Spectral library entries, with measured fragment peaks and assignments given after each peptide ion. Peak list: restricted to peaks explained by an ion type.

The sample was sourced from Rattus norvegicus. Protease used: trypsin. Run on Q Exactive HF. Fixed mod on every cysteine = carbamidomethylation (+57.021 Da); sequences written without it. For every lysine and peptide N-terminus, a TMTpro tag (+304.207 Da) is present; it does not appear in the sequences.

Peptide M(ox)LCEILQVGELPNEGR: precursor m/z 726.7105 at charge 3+
mz[175.119]=140 y1
mz[212.103]=86 int. PN
mz[232.140]=75 y2
mz[242.150]=73 int. LQ
mz[290.081]=59 int. CE
mz[305.215]=72 tag ion
mz[341.146]=43 int. PNE
mz[452.249]=128 b1
mz[555.253]=71 y5-NH3
mz[565.334]=259 b2
mz[572.279]=364 y5
mz[685.363]=221 y6
mz[697.370]=54 a3
mz[790.409]=151 b4-CH4SO
mz[814.405]=112 y7
mz[826.413]=52 a4
mz[854.407]=999 b4
mz[871.427]=822 y8
mz[903.495]=83 b5-CH4SO
mz[939.496]=94 a5
mz[967.491]=540 b5
mz[970.496]=400 y9
mz[1016.579]=53 b6-CH4SO
mz[1081.528]=84 y10-NH3
mz[1098.554]=226 y10
mz[1211.639]=125 y11
Estimated confidence: 99%